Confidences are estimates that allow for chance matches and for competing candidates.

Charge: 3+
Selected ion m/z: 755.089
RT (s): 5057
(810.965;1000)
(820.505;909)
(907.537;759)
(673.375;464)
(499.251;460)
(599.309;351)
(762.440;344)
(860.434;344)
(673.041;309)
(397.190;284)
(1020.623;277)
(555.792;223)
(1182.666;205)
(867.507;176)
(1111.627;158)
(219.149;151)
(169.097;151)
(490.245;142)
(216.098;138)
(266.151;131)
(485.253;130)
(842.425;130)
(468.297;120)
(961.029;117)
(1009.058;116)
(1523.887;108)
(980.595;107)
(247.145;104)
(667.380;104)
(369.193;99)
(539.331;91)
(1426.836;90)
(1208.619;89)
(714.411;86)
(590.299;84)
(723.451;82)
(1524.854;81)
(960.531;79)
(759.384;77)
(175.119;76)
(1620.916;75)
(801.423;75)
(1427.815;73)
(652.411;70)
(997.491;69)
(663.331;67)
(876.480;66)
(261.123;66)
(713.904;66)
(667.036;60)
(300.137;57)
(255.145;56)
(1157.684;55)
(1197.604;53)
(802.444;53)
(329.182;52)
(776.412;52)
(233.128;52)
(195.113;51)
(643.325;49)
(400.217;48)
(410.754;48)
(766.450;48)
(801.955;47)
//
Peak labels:
mz,ion
175.119,y1
468.297,y4
539.331,y5
652.411,y6
723.451,y7
820.505,y8
410.754,y8^2+
907.537,y9
1020.623,y10
1157.684,y11
1426.836,y14
713.904,y14^2+
1523.887,y15
762.440,y15^2+
1620.916,y16
810.965,y16^2+
876.480,y17^2+
960.531,y19^2+
1009.058,y20^2+
673.041,y20^3+
247.145,b2
643.325,b6
255.145,y2-NH3
801.955,y16-H2O^2+
802.444,y16-NH3^2+
219.149,a2
169.097,int. PA
195.113,int. PP
266.151,int. PPA
300.137,int. PAM
397.190,int. PPAM
673.375,y20^3+ isotope
714.411,y14^2+ isotope
961.029,y19^2+ isotope
First choice: VFPPAMPPPATHLSPALAPVPR [99%]
Chemical formula: C107H167N27O25S
Intensity explained: 63%
Cleavages seen: 15 of 21
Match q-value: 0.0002

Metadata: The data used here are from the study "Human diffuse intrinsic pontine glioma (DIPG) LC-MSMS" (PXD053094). Sample: Homo sapiens. The sample: material: anti-Flag immunoprecipitate from whole-cell lysate; extract: Flag affinity pull-down, SDS-PAGE gel bands. Proteins were proteolysed with trypsin. Peptides were fragmented with HCD and the spectra were recorded on Q Exactive HF.